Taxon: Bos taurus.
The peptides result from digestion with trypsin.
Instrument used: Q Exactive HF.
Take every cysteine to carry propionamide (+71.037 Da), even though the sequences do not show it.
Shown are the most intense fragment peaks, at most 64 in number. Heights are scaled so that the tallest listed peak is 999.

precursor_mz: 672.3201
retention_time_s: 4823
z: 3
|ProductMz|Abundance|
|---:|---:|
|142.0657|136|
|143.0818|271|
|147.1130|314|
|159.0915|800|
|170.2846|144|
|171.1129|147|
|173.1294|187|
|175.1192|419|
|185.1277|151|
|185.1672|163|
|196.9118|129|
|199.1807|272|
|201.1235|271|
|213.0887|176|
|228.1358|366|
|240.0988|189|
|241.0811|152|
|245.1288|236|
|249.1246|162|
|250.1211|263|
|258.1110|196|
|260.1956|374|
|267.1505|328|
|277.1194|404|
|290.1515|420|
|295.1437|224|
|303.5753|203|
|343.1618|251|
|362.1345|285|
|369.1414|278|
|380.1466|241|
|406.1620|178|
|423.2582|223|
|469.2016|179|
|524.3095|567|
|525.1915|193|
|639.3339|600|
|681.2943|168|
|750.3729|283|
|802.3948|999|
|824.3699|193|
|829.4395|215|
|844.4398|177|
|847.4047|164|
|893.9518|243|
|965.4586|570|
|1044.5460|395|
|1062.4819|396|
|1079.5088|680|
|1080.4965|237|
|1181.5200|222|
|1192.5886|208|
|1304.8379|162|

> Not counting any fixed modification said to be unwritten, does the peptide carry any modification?
None.

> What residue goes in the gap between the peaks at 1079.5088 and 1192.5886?
The two peaks differ by 113.0798; this matches leucine or isoleucine (L/I), residue mass 113.0841.

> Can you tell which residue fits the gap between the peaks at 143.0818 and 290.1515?
The residue mass of phenylalanine (F) is 147.0684, which matches the gap of 147.0697.

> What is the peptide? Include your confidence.
AAFFEEQINYYDTYIK - 0.99

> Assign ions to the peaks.
* 143.0818 = b2
* 147.1130 = y1
* 260.1956 = y2
* 290.1515 = b3
* 362.1345 = int. YDT-H2O
* 380.1466 = int. YDT
* 406.1620 = int. FEE
* 423.2582 = y3
* 524.3095 = y4
* 639.3339 = y5
* 802.3948 = y6
* 965.4586 = y7
* 1062.4819 = y8-NH3
* 1079.5088 = y8
* 1192.5886 = y9